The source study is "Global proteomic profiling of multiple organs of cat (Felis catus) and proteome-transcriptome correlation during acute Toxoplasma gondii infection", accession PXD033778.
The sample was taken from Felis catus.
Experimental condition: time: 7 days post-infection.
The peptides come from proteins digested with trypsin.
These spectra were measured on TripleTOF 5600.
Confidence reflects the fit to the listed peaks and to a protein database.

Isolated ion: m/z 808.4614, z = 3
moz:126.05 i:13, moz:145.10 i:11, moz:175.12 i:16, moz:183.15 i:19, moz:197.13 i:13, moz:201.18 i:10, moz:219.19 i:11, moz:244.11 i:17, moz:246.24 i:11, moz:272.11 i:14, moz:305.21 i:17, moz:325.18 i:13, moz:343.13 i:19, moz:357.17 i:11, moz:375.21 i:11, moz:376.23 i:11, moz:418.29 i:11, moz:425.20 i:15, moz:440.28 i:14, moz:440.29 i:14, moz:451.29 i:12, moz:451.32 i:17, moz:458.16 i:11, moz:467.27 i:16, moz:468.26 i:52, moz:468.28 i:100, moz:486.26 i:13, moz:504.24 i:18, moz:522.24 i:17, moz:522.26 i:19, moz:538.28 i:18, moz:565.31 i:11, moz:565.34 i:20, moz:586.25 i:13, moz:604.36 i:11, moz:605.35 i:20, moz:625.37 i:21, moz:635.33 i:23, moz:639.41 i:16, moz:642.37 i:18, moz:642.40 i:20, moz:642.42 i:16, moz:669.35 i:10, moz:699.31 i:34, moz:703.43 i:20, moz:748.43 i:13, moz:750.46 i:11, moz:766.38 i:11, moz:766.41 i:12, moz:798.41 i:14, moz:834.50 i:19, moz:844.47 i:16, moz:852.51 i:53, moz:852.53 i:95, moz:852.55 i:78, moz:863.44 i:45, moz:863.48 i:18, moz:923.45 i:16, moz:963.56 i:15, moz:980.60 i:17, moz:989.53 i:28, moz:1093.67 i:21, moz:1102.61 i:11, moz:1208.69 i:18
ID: [iTRAQ8plex]-YPPPTELLDLQPLPVSALR, firm
Elemental formula: C106[13C]7H183N26[15N]O31 | Bond coverage: 10 of 18 | From protein: U5 small nuclear ribonucleoprotein 200 kDa helicase (SNRNP200, A0ABI7YFE0) | Protein positions: 1295-1313
Assignments: 468.28 b1 | 852.53 y8 | 989.53 b6 | 1093.67 y10 | 625.37 y6-NH3 | 642.40 y6 | 565.34 b2 | 1208.69 y11 | 305.21 intact tag | 980.60 y9 | 175.12 y1 | 963.56 y9-NH3 | 440.28 a1 | 1102.61 b7